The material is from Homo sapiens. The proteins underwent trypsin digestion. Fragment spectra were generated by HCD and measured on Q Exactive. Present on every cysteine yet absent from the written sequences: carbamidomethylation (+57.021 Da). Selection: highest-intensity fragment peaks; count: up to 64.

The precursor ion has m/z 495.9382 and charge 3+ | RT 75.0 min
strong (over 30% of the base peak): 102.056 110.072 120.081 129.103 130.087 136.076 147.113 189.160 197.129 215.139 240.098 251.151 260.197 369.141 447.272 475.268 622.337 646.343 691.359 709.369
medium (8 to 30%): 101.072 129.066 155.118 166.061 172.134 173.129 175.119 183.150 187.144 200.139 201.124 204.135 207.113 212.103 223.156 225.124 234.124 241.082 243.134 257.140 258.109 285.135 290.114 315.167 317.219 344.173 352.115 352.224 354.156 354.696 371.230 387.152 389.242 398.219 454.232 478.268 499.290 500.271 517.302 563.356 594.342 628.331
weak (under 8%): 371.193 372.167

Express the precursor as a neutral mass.
The neutral mass is 1484.793 Da, from (m/z − 1.00728) × 3.

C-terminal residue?
Lysine (K)

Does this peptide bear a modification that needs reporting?
Modifications to report: none.

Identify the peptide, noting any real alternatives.
ELLHFSIEQEIK
Confidence: confident

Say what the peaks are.
101.07 = imm. Q | 102.06 = a1 | 110.07 = imm. H | 120.08 = imm. F | 129.10 = y1-H2O | 130.09 = y1-NH3 | 147.11 = y1 | 173.13 = internal SI-CO | 201.12 = internal SI | 215.14 = a2 | 223.16 = internal LH-CO | 225.12 = b2-H2O | 240.10 = internal EQ-H2O | 243.13 = b2 | 251.15 = internal LH | 257.14 = internal HF-CO | 258.11 = internal EQ | 260.20 = y2 | 285.14 = internal HF | 354.16 = internal HFS-H2O | 369.14 = internal EQE-H2O | 371.19 = internal IEQ | 371.23 = y3-H2O | 372.17 = internal HFS | 387.15 = internal EQE | 389.24 = y3 | 398.22 = internal LHF | 475.27 = b4-H2O | 499.29 = y4-H2O | 500.27 = y4-NH3 | 517.30 = y4 | 622.34 = y10++ | 628.33 = y5-H2O | 646.34 = y5 | 709.37 = b6-H2O

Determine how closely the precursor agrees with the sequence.
Calculated m/z 495.9364 implies an error of +3.5 ppm.

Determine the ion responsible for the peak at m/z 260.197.
m/z 260.197 = y2; the last 2 residues (IK), charge 1+.

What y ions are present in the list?
y1, y2, y3, y4, y5 and y10.